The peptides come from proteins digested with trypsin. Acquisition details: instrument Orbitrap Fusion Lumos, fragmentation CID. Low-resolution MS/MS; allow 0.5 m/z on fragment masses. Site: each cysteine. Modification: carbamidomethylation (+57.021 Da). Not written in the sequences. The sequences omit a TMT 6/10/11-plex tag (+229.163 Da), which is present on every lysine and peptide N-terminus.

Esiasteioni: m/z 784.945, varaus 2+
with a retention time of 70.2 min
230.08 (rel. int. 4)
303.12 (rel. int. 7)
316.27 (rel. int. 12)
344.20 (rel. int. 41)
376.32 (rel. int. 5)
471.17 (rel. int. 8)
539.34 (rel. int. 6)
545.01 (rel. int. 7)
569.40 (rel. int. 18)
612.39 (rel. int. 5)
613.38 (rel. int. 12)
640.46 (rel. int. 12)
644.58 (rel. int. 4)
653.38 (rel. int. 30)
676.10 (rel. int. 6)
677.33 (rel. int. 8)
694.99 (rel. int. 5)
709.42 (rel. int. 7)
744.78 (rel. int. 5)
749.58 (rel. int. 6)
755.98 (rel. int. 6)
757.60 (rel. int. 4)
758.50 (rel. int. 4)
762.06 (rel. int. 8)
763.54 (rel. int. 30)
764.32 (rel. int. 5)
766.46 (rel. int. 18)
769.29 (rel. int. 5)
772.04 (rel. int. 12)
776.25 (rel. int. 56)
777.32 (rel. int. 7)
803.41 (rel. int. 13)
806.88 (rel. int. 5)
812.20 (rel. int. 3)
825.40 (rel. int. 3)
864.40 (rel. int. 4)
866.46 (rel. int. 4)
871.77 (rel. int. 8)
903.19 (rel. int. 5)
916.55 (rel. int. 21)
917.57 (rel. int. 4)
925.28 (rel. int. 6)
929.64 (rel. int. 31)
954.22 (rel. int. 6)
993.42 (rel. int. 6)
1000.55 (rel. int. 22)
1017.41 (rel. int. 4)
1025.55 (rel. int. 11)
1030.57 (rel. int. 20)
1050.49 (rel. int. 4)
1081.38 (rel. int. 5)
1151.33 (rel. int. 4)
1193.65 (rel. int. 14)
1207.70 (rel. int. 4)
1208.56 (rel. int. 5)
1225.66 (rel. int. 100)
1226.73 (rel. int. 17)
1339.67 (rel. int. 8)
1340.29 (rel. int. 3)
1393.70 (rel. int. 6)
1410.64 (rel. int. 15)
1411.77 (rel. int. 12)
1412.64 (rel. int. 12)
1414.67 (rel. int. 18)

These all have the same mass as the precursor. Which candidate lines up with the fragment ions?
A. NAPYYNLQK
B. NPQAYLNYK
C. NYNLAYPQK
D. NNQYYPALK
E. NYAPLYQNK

B
A count of matched b and y ions gives 5 for A, 15 for B, 6 for C, 6 for D and 5 for E.

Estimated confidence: firm
Ions assigned: a1 = 316.27, b1 = 344.20, y1 = 376.32, y2 = 539.34, b3 = 569.40, a4 = 612.39, y8(2+) = 613.38, b4 = 640.46, y3 = 653.38, y4 = 766.46, parent-H2O(2+) = 776.25, b5 = 803.41, b6 = 916.55, b6 M+1 = 917.57, y5 = 929.64, y6 = 1000.55, b7 = 1030.57, b8 = 1193.65, y8-H2O = 1207.70, y8-NH3 = 1208.56, y8 = 1225.66, y8 M+1 = 1226.73